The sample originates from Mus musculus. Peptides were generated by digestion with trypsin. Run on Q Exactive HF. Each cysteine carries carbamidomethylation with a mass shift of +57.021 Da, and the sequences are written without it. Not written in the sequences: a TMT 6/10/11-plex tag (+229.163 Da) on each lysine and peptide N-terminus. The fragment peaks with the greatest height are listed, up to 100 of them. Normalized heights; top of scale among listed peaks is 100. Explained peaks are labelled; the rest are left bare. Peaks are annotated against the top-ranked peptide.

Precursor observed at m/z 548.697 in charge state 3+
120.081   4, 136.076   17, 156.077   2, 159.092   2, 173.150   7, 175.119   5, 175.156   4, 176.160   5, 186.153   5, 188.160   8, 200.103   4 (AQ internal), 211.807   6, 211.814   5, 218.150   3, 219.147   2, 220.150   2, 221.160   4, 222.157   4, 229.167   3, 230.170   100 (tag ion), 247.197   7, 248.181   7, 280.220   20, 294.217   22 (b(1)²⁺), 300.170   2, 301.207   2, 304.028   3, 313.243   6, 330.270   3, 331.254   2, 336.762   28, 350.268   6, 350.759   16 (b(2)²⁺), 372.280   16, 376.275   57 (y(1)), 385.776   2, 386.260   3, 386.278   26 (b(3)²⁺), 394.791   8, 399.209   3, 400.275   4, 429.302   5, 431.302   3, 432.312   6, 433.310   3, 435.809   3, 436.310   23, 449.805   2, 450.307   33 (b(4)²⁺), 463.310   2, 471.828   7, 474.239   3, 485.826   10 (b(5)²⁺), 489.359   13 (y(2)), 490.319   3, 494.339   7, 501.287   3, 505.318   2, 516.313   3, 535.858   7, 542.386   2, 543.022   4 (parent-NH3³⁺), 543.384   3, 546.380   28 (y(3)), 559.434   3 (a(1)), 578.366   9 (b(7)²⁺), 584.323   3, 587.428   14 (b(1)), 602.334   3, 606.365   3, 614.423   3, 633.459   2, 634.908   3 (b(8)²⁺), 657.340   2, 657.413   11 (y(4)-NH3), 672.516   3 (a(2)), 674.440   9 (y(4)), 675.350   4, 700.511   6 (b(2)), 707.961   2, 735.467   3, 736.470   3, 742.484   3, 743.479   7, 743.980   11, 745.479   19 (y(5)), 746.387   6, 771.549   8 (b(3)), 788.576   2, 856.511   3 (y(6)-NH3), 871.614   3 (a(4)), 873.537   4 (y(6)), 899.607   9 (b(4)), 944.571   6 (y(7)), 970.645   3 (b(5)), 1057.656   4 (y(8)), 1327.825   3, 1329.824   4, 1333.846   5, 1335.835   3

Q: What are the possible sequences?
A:
* KIAQAQGLK 99%

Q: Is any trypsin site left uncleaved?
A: 1; cleavage was missed after K1.

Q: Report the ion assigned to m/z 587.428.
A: The signal at m/z 587.428 is annotated b(1): the first residue (K), charge 1+.

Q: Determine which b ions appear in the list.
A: b1, b2, b3, b4, b5, b7 and b8.

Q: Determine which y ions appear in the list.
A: y1, y2, y3, y4, y5, y6, y7 and y8.